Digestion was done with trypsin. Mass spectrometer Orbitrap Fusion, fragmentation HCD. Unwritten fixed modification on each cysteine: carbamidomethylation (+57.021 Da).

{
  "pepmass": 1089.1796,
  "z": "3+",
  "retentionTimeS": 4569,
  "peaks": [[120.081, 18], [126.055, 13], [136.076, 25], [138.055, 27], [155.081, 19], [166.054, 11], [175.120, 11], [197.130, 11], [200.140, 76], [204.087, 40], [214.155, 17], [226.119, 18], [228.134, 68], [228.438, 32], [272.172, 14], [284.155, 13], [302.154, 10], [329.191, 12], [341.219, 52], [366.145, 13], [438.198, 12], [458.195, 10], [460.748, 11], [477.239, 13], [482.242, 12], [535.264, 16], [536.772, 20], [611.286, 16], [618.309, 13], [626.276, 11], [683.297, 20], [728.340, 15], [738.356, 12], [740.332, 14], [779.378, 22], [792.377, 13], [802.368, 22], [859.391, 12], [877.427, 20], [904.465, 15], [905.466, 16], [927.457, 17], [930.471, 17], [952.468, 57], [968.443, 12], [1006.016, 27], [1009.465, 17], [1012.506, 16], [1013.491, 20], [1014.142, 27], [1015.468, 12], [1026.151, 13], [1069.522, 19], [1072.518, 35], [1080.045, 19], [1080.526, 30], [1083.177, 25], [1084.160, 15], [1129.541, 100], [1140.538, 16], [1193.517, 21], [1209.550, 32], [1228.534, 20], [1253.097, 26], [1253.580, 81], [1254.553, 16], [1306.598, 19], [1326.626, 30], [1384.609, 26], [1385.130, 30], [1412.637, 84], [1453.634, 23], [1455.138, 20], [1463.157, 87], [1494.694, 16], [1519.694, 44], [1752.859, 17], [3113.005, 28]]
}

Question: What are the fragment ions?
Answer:
120.081,immonium F
136.076,immonium Y
175.120,y1
197.130,internal-PV
200.140,a2
228.134,b2
341.219,b3
482.242,y4
611.286,y5
740.332,y6
927.457,y16++
1072.518,y19-NH3++
1080.526,b20++
1083.177,precursor-H2O+++
1129.541,y20++
1193.517,y10
1209.550,y21++
1253.097,y22++
1306.598,y11
1326.626,y23++
1412.637,b13
1463.157,y26++
1519.694,y27++
1752.859,y15

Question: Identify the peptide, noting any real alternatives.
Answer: NLLTGDFSCPSGYTPVHLLSQTHEEGYSR
Confidence: 99%

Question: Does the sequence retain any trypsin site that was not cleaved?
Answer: Zero.

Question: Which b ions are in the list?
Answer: b2, b3, b13 and b20.